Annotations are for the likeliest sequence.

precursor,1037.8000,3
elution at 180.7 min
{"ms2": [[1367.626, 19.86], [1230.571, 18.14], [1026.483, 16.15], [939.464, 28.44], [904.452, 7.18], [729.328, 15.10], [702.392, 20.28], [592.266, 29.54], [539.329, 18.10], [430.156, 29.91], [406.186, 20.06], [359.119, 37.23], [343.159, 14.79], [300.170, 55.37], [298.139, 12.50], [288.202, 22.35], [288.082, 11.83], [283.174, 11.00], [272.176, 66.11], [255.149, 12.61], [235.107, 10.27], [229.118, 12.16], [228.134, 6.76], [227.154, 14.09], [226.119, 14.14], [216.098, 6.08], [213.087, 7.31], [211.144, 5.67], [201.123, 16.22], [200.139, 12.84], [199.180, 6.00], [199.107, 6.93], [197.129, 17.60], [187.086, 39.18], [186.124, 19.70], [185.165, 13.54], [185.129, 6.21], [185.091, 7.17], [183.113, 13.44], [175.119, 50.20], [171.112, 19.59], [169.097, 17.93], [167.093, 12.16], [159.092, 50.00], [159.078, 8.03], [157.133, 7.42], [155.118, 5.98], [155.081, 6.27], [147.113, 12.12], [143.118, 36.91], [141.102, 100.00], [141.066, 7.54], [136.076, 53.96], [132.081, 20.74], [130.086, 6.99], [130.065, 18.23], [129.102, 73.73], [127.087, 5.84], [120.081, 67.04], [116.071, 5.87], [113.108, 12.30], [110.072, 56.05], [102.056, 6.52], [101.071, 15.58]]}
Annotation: {"175.119": "y_1", "406.186": "y_3", "592.266": "y_4", "729.328": "y_5", "939.464": "y_7", "1026.483": "y_8", "1230.571": "y_10", "1367.626": "y_11", "300.170": "b_2", "272.176": "a_2", "288.082": "int(GDD)", "343.159": "int(LDN)", "359.119": "int(END)", "101.071": "immonium Q", "102.056": "immonium E", "110.072": "immonium H", "120.081": "immonium F", "159.092": "immonium W"}
Possible sequences:
1. LWLDNTENDLNQGDDHGFSPLHWAC[Carbamidomethyl]R isolated at M+1 (confidence 90%)
Mods: carbamidomethylation on C25
Elemental formula: C135H192N40O44S
Matched intensity: 42%
Source protein: Scaffold protein ILK (ILK, Q13418)
Protein positions: 18-43

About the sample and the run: The sample originates from Homo sapiens. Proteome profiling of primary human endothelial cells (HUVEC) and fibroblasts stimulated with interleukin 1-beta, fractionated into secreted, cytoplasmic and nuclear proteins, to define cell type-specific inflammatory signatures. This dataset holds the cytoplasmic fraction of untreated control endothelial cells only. Peptides were generated by digestion with trypsin. Method used for fragmentation: HCD.